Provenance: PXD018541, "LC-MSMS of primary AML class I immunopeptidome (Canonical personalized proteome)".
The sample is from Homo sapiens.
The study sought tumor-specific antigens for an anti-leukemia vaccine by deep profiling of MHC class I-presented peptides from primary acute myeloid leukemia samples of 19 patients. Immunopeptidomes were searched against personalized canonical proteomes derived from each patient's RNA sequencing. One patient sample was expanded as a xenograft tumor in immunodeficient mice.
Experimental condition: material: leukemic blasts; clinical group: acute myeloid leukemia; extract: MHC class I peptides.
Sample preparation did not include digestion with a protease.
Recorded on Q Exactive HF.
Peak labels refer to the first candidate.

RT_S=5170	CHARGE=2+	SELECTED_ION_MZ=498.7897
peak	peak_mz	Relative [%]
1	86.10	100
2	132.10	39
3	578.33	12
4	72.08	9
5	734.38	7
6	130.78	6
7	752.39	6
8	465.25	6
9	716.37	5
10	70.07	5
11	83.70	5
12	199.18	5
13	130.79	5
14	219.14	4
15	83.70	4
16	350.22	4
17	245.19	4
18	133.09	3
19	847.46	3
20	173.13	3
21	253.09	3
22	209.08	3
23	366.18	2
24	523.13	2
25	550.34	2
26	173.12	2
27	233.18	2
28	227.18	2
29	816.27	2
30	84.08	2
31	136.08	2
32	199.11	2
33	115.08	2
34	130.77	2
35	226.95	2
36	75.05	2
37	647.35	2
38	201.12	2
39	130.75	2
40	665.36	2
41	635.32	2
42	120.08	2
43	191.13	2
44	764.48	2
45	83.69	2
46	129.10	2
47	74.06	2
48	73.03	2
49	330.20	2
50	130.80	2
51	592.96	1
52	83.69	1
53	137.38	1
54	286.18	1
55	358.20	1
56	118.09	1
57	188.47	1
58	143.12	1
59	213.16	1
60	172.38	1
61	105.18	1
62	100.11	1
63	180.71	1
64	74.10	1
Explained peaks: 132.10: y1 +L | 245.19: y2 +L | 213.16: b2 +VL | 350.22: b3 +H | 465.25: b4 +D | 578.33: b5 +I | 665.36: b6 +S | 752.39: b7 +S | 227.18: y2-H2O | 734.38: b7-H2O | 847.46: b8-H2O | 550.34: a5 | 173.13: internal IS-CO | 201.12: internal IS | 253.09: internal HD | 366.18: internal LHD | 72.08: imm. V | 86.10: imm. L/I
Sequences that fit:
1) VLHDISSLL (0.99)
Elemental formula: C45H77N11O14 | Precursor error: -0.3 ppm | Matched intensity: 66% | Cleavages seen: 7 of 8 | Source protein: Renin receptor (ATP6AP2, O75787) | Residues: 189-197 | Neutral mass: 995.565 Da